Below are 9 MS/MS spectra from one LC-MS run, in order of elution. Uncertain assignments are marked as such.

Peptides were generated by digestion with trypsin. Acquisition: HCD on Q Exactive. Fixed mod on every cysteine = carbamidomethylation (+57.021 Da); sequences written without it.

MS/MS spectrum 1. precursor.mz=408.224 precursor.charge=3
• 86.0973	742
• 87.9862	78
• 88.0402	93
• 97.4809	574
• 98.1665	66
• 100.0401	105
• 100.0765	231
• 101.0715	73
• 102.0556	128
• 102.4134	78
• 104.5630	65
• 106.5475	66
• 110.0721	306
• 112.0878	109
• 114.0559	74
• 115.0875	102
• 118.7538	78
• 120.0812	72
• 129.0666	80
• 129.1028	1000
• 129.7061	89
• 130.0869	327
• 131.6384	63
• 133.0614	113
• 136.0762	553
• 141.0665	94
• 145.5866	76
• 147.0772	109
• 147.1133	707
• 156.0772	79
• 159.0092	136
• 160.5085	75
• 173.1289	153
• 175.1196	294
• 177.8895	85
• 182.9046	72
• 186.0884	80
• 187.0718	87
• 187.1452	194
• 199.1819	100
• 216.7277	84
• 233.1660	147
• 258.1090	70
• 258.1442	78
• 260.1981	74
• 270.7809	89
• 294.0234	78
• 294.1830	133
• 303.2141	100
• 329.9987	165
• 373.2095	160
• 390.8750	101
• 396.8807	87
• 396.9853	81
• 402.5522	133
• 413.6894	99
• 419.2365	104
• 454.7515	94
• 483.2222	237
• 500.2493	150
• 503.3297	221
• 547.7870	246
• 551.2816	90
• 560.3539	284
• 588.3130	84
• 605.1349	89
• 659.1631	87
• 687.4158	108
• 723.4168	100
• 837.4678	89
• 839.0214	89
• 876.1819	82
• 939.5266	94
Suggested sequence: KGEANYGSLKR - very strong, 99%
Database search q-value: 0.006
Peak annotations: 86.10 -> imm. L/I, 136.08 -> imm. Y, 175.12 -> y1, 560.35 -> y5, 547.79 -> y10++, 483.22 -> b5-NH3, 503.33 -> y4, 500.25 -> b5, 402.55 -> precursor-NH3+++, 102.06 -> imm. E, 112.09 -> imm. R-NH3, 419.24 -> y7++, 303.21 -> y2, 723.42 -> y6, 454.75 -> y8++, 837.47 -> y7, 258.14 -> internal-GSL, 258.11 -> internal-GEA

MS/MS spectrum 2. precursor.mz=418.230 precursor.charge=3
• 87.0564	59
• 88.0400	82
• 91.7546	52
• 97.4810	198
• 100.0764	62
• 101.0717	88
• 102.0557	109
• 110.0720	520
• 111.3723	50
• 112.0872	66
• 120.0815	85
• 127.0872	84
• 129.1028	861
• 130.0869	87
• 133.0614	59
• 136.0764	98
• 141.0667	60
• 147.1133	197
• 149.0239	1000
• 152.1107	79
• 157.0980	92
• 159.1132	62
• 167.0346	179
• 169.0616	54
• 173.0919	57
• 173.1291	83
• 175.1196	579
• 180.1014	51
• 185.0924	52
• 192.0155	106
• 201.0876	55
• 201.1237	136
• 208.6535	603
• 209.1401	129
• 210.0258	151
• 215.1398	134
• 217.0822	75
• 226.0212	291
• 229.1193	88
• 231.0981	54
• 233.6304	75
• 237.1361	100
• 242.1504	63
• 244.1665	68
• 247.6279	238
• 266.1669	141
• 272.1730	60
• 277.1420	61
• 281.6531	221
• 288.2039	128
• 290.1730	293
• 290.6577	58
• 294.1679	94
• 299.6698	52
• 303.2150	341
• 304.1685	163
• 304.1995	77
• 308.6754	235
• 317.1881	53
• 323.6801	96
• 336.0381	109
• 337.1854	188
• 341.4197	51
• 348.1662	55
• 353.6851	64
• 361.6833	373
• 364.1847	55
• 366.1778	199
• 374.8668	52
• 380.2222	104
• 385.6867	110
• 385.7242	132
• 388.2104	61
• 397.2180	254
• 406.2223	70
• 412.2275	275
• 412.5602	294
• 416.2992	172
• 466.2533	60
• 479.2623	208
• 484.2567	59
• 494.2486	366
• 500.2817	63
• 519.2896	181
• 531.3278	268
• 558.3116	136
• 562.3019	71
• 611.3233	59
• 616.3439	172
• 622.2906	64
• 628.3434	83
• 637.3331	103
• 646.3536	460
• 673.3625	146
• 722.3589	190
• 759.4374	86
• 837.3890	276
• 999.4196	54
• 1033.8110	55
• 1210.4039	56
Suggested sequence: HVEITGPTDRK - strong, 95%
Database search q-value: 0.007
Peak annotations: 129.10 -> y1-H2O, 110.07 -> imm. H, 303.22 -> y2, 412.56 -> precursor-H2O+++ isotope, 412.23 -> precursor-H2O+++, 308.68 -> y5++, 281.65 -> b5-H2O++, 479.26 -> b4, 366.18 -> b3, 147.11 -> y1, 337.19 -> y6++, 519.29 -> y4, 616.34 -> y5, 673.36 -> y6, 558.31 -> y10++, 209.14 -> a2, 102.06 -> imm. E, 637.33 -> b6, 237.14 -> b2, 130.09 -> y1-NH3, 88.04 -> imm. D, 152.11 -> y2++, 562.30 -> b5-H2O, 112.09 -> imm. R-NH3, 290.66 -> b5++, 348.17 -> b3-H2O, 299.67 -> y5-H2O++

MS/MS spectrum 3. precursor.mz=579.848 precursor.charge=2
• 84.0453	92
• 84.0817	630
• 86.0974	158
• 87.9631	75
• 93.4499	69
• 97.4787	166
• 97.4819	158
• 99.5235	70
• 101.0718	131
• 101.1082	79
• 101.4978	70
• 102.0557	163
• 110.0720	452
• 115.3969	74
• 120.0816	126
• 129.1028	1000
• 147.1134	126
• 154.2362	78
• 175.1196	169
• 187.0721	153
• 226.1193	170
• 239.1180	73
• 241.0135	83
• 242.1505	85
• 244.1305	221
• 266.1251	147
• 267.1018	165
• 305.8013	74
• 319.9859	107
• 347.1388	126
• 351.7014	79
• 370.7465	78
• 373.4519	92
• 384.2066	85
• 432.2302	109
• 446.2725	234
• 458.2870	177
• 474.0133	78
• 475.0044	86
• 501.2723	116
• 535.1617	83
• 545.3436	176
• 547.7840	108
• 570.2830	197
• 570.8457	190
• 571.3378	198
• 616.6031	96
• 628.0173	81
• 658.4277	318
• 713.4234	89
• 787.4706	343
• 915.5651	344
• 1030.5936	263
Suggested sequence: KDKELVATVR - very strong, 99%
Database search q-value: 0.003
Peak annotations: 84.08 -> imm. K-NH3, 915.57 -> y8, 787.47 -> y7, 658.43 -> y6, 1030.59 -> y9, 446.27 -> y4, 244.13 -> b2, 571.34 -> precursor-NH3++, 570.85 -> precursor-H2O++, 458.29 -> y8++, 545.34 -> y5, 226.12 -> b2-H2O, 175.12 -> y1, 102.06 -> imm. E, 86.10 -> imm. L/I, 501.27 -> b4, 84.05 -> imm. E-H2O, 713.42 -> b6, 101.11 -> a1

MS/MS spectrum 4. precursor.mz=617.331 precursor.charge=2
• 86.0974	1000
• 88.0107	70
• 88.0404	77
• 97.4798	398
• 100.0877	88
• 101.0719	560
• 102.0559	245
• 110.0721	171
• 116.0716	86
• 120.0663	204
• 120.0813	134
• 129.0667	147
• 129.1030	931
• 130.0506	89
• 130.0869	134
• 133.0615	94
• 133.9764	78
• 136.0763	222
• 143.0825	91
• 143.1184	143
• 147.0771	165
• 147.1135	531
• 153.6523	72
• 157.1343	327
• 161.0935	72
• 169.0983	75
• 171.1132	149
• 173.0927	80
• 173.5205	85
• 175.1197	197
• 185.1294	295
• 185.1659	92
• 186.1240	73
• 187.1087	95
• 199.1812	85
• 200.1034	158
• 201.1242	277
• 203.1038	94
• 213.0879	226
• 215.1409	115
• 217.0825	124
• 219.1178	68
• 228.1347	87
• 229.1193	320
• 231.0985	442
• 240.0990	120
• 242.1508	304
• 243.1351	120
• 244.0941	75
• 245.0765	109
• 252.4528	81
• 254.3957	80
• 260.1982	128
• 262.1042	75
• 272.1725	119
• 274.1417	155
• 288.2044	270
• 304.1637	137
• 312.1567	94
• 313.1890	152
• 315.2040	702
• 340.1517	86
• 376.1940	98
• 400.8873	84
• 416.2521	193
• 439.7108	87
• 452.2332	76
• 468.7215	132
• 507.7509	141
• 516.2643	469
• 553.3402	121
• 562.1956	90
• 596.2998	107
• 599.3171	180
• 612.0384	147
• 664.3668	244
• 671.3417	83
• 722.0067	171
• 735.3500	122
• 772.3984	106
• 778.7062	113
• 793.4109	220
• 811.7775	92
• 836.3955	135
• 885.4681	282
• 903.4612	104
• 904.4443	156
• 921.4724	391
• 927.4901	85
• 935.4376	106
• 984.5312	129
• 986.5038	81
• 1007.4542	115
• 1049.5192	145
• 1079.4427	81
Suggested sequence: LAQQETFTPAK - very strong, 98%
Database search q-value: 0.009
Peak annotations: 86.10 -> imm. L/I, 129.10 -> y1-H2O, 315.20 -> y3, 101.07 -> imm. Q, 147.11 -> y1, 516.26 -> y9-H2O++, 921.47 -> y8, 157.13 -> a2, 185.13 -> b2, 201.12 -> y2-NH3, 102.06 -> imm. E, 664.37 -> y6, 793.41 -> y7, 416.25 -> y4, 904.44 -> y8-NH3, 313.19 -> b3, 130.09 -> y1-NH3, 120.08 -> imm. F, 903.46 -> y8-H2O, 671.34 -> b6, 452.23 -> y8-H2O++

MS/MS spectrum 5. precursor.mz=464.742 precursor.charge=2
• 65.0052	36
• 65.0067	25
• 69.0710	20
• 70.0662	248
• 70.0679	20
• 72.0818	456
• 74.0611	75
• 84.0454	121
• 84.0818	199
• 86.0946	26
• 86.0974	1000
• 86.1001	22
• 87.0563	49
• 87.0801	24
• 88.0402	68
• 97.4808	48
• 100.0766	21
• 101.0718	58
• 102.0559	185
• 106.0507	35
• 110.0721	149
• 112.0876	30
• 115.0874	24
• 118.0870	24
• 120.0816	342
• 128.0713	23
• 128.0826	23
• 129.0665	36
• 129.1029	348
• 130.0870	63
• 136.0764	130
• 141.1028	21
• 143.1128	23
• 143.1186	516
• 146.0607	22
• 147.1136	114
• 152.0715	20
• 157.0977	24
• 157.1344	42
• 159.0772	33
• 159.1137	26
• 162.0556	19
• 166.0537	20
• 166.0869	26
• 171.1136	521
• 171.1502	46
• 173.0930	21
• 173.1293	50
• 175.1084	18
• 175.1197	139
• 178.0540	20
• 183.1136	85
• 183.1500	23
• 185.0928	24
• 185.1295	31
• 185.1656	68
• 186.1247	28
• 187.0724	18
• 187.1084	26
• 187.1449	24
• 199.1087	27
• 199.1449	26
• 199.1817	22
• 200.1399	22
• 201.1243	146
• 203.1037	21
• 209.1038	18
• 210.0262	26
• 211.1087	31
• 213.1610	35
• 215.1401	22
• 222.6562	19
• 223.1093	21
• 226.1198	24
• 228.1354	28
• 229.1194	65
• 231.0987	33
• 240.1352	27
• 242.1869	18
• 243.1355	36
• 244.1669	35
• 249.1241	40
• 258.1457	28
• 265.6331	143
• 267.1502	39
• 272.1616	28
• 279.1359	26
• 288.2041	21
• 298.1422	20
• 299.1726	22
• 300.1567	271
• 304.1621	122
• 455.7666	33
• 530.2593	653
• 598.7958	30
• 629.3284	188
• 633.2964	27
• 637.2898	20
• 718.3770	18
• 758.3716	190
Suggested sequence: GLEVPEER - very weak, 30%
Peak annotations: 86.10 -> imm. L/I, 530.26 -> y4, 171.11 -> b2, 143.12 -> a2, 72.08 -> imm. V, 300.16 -> b3, 70.07 -> imm. P, 758.37 -> y6, 629.33 -> y5, 102.06 -> imm. E, 201.12 -> internal-EV-CO, 265.63 -> y4++, 175.12 -> y1, 304.16 -> y2, 84.05 -> imm. E-H2O, 229.12 -> internal-EV, 243.14 -> internal-LE, 211.11 -> internal-EV-H2O, 112.09 -> imm. R-NH3, 272.16 -> a3, 215.14 -> internal-LE-CO

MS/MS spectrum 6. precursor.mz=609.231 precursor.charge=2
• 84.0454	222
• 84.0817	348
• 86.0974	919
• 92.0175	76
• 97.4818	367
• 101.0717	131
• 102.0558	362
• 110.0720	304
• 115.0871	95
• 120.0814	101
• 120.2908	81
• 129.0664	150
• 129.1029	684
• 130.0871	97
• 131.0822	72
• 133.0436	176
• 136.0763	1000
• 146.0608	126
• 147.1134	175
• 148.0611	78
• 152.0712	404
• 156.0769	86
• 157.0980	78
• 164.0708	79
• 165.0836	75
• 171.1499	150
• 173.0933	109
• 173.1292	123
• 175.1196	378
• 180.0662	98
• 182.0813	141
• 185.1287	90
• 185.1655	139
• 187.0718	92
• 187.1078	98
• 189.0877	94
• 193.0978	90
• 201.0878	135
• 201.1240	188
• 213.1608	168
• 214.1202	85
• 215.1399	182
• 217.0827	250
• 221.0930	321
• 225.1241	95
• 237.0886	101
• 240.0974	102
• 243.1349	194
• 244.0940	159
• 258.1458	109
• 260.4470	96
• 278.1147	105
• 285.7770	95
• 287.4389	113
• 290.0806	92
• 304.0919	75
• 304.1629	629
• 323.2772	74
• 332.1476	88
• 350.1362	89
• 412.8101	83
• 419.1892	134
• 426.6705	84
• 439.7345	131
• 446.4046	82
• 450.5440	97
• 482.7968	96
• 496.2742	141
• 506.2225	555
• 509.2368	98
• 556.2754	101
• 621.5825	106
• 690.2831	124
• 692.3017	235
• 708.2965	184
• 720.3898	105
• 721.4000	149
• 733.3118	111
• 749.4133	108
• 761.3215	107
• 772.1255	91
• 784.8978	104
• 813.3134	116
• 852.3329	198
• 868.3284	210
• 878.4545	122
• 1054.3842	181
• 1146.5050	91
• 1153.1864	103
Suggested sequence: unassigned

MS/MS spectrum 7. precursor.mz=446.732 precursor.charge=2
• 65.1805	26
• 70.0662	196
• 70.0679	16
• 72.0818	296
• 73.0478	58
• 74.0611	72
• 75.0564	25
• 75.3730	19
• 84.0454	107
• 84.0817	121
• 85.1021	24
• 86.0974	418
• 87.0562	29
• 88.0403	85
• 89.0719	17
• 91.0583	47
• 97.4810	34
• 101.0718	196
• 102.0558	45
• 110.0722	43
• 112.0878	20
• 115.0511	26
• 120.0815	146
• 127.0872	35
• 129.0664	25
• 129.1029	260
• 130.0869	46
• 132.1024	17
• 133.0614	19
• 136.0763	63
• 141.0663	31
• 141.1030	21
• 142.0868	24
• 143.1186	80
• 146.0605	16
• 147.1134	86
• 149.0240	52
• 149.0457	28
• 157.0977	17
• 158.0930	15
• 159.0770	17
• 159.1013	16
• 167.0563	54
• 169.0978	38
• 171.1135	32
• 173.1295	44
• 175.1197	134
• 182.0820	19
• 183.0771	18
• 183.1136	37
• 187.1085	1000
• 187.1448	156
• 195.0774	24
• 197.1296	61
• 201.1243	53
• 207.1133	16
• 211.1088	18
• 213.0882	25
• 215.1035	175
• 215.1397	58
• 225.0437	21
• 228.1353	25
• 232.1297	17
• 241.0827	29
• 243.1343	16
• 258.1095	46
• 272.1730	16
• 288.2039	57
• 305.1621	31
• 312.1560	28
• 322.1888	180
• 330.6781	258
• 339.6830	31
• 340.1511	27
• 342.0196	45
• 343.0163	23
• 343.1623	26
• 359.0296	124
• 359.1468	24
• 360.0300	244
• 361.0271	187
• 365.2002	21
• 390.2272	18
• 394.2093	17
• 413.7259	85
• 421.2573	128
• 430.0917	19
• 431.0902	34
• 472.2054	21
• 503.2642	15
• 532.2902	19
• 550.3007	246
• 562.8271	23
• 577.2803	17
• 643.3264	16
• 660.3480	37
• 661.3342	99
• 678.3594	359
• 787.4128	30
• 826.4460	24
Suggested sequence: DVQEVFR - moderate, 75%
Peak annotations: 187.11 -> a2, 678.36 -> y5, 72.08 -> imm. V, 330.68 -> y5-H2O++, 550.30 -> y4, 101.07 -> imm. Q, 322.19 -> y2, 215.10 -> b2, 120.08 -> imm. F, 175.12 -> y1, 421.26 -> y3, 84.05 -> imm. E-H2O, 661.33 -> y5-NH3, 88.04 -> a1, 258.11 -> internal-QE, 102.06 -> imm. E, 660.35 -> y5-H2O, 339.68 -> y5++, 305.16 -> y2-NH3, 343.16 -> b3, 228.14 -> internal-VQ, 472.21 -> b4, 112.09 -> imm. R-NH3, 532.29 -> y4-H2O, 158.09 -> y1-NH3

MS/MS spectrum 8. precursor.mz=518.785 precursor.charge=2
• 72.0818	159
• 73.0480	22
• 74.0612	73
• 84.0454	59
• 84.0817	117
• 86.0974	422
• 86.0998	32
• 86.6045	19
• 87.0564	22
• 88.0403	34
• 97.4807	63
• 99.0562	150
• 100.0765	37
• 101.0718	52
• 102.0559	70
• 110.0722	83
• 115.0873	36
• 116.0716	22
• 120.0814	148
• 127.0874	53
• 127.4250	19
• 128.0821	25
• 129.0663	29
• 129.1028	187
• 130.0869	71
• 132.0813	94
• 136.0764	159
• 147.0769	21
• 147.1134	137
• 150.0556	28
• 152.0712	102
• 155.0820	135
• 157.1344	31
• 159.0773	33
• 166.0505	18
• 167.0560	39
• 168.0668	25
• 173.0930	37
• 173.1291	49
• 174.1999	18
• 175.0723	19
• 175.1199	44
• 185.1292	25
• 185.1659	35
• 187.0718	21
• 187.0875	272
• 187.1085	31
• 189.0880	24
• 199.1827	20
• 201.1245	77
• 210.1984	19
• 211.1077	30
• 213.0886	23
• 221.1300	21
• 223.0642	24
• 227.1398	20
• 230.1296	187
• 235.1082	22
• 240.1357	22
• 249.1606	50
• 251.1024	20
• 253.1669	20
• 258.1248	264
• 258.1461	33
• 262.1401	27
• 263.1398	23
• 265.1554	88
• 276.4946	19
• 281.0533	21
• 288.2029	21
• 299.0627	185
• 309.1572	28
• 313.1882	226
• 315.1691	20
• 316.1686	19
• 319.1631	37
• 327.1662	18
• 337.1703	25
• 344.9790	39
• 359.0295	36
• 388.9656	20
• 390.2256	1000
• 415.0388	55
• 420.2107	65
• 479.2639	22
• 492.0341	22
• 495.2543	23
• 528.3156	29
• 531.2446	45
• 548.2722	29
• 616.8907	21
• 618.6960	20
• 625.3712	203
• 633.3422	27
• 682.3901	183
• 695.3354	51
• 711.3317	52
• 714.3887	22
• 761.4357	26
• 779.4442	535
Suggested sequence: unassigned

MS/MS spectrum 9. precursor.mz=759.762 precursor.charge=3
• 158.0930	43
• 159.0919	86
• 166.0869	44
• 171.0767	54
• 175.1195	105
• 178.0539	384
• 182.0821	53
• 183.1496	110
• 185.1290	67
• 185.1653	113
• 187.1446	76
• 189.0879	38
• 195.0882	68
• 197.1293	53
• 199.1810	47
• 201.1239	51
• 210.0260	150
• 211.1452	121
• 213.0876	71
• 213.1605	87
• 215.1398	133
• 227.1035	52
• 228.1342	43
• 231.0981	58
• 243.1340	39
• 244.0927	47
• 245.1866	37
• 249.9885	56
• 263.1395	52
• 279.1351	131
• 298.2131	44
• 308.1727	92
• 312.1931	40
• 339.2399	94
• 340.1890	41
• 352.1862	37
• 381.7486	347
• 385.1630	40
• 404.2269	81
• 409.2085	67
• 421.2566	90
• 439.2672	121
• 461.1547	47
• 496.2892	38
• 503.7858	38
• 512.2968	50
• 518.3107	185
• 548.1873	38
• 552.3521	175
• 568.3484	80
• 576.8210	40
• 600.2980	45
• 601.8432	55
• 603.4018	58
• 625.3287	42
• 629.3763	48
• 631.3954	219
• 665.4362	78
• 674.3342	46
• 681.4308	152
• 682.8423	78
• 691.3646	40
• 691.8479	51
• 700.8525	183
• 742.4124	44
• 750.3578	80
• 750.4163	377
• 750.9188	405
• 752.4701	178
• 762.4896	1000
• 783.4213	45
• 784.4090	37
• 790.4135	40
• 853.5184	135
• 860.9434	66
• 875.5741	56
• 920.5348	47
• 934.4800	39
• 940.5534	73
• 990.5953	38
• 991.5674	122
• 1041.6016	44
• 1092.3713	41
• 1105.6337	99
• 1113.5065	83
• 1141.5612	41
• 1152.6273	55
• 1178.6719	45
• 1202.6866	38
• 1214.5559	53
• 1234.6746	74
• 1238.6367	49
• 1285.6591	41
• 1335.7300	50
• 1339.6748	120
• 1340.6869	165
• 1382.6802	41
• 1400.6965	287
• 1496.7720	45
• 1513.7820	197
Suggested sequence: unassigned